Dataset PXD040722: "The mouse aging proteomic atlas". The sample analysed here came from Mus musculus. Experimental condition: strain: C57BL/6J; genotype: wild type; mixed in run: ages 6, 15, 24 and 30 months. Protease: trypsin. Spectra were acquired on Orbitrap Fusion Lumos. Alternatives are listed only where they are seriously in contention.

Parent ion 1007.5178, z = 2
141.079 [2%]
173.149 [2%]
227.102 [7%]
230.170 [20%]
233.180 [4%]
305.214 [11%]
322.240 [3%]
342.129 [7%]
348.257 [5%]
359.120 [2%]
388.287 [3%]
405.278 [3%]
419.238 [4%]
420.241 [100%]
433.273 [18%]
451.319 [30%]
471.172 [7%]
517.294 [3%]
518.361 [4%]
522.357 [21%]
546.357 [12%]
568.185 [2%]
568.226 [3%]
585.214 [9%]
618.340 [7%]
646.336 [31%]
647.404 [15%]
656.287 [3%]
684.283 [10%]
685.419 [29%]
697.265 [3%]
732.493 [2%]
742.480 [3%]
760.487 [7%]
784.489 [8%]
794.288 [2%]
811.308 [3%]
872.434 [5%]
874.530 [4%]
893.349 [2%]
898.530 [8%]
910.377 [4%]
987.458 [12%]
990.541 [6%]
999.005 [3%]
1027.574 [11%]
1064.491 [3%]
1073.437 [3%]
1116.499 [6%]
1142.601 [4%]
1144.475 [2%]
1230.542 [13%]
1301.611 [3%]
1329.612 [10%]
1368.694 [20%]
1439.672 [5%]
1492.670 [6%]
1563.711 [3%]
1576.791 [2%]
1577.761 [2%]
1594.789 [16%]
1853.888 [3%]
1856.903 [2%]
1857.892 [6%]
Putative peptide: [TMTpro]-DPEPEDENVYAK[TMTpro] - 99%
Mods: a TMTpro tag on the N-terminus and a TMTpro tag on K12 | Matched intensity: 72% | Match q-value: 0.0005 | Taxon: Mus musculus | Specificity: one end was not made by the enzyme
Ion assignments:
227.102  internal PE
305.214  intact tag
342.129  internal PED
359.120  internal DEN
420.241  b1
451.319  y1
471.172  internal EPED
517.294  b2
522.357  y2
568.226  internal PEPED
585.214  internal PEDEN
618.340  a3
646.336  b3
684.283  internal PEDENV
685.419  y3
697.265  internal PEPEDE
784.489  y4
872.434  b5
898.530  y5
987.458  b6
999.005  parent-NH3^2
1027.574  y6
1116.499  b7
1142.601  y7
1230.542  b8
1301.611  a9
1329.612  b9
1368.694  y9
1492.670  b10
1563.711  b11
1576.791  y11-H2O
1577.761  y11-NH3
1594.789  y11